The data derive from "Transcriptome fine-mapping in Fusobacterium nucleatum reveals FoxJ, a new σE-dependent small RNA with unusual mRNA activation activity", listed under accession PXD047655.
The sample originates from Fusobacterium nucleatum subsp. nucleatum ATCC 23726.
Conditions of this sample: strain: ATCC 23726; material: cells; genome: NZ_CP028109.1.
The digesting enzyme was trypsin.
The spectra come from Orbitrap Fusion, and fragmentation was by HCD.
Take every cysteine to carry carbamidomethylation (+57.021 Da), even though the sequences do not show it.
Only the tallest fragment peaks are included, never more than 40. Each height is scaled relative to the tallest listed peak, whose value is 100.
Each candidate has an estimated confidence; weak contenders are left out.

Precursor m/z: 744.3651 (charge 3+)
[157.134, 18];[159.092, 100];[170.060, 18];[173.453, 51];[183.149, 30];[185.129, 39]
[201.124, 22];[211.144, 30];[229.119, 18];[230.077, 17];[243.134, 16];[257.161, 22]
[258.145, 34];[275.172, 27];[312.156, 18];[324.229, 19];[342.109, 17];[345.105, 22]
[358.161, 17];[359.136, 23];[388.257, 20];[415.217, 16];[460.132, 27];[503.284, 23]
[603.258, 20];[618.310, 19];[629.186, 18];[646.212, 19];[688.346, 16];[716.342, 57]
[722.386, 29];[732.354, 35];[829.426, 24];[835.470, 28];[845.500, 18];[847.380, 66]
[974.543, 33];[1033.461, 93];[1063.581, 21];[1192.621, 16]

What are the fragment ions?
275.172 -> y2, 388.257 -> y3, 503.284 -> y4, 618.310 -> y5, 732.354 -> y6, 847.380 -> y7, 1033.461 -> y8, 359.136 -> b3, 603.258 -> b5, 716.342 -> b6, 829.426 -> b7, 257.161 -> y2-H2O, 258.145 -> y2-NH3, 688.346 -> a6, 157.134 -> int IA-CO, 183.149 -> int PI-CO, 185.129 -> int IA, 201.124 -> int DI-CO, 211.144 -> int PI, 229.119 -> int DI, 230.077 -> int DN, 324.229 -> int PII, 345.105 -> int DND, 460.132 -> int DNDD, 159.092 -> immonium W

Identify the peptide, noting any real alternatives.
WGDFPIIAAGGIWDNDDIQK
Estimated confidence: high, 99%
Close rivals: none

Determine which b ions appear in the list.
b3, b5, b6 and b7.